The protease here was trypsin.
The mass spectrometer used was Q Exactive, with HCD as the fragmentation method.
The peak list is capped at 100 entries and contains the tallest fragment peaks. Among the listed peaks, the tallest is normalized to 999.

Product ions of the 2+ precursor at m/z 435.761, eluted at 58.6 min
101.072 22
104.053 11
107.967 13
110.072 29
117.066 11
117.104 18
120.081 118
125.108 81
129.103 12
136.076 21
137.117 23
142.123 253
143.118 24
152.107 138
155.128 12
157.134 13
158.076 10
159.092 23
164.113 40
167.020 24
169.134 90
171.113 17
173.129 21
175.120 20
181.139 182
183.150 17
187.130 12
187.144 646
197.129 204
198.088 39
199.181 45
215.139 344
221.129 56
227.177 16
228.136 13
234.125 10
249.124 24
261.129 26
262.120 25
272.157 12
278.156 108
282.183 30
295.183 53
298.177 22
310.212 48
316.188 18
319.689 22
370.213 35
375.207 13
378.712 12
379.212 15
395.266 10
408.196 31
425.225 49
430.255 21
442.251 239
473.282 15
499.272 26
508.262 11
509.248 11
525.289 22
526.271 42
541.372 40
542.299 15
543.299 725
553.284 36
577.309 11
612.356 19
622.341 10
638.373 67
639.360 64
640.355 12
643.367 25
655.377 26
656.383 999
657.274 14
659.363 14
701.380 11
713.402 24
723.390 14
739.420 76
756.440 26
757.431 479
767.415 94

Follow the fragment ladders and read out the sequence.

The 2+ precursor ion, m/z 435.761, has neutral mass 869.507 Da.

The y ions, taken from the C-terminus, build up from water plus a proton (19.018):
y1 181.139: +162.121 = R(+6.02)
y2 295.183: +114.044 = N
y3 442.251: +147.068 = F
y4 543.299: +101.048 = T
y5 656.383: +113.084 = L/I
y6 757.431: +101.048 = T
From: last y ion; to: whole peptide (MH+); difference: 113.08 = L/I

The peptide comes out as LTLTFNR(+6), calculated mass 869.507 Da. The masses do not tell L from I, so that choice is not read from the ladders.

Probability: 0.99
Peak annotations: 656.383 = y5 | 543.299 = y4 | 187.144 = a2 | 757.431 = y6 | 215.139 = b2 | 442.251 = y3 | 197.129 = b2-H2O | 181.139 = y1 | 120.081 = Imm-F | 278.156 = y2-NH3 | 739.420 = y6-H2O | 638.373 = y5-H2O | 639.360 = y5-NH3 | 221.129 = internal-TF-CO | 295.183 = y2 | 425.225 = y3-NH3 | 310.212 = b3-H2O | 526.271 = y4-NH3 | 164.113 = y1-NH3 | 370.213 = y6-H2O++ | 262.120 = internal-FN | 249.124 = internal-TF | 319.689 = y5-H2O++ | 525.289 = y4-H2O | 298.177 = internal-TLT-H2O | 316.188 = internal-TLT | 272.157 = y4++ | 234.125 = internal-FN-CO